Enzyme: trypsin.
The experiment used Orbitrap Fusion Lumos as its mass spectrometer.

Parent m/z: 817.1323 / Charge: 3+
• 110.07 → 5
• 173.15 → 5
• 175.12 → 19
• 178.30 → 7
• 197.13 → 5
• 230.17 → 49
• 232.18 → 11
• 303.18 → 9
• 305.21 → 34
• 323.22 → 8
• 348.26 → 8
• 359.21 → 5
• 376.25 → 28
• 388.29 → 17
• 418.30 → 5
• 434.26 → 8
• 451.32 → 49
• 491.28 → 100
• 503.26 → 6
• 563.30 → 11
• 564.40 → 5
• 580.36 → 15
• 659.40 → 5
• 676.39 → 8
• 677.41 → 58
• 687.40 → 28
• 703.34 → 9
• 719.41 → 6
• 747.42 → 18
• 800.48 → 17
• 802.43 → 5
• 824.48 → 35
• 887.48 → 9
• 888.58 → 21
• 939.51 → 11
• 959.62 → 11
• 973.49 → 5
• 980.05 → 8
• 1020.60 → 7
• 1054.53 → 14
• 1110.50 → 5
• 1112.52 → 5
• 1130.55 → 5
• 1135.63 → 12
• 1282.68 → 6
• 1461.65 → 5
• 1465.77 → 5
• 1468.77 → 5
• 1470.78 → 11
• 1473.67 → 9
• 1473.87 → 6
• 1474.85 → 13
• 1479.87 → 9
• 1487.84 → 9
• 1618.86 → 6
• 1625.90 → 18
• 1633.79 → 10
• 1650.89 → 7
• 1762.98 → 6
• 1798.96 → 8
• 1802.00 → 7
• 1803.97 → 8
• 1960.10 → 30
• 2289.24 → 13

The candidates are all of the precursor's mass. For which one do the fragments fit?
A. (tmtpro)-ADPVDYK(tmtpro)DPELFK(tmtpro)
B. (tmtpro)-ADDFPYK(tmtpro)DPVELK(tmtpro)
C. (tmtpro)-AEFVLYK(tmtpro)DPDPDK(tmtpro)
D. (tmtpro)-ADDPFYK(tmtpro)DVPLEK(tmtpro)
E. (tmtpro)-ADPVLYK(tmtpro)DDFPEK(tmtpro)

Best fit: E

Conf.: 0.99
Assigned peaks: 451.32 = y1, 580.36 = y2, 677.41 = y3, 824.48 = y4, 939.51 = y5, 1054.53 = y6, 1762.98 = y9, 980.05 = y11++, 376.25 = b1, 491.28 = b2, 687.40 = b4, 800.48 = b5, 1625.90 = b9, 659.40 = y3-H2O, 348.26 = a1, 197.13 = int(PV), 1020.60 = int(PVLYK(tmtpro)D), 305.21 = cleaved tag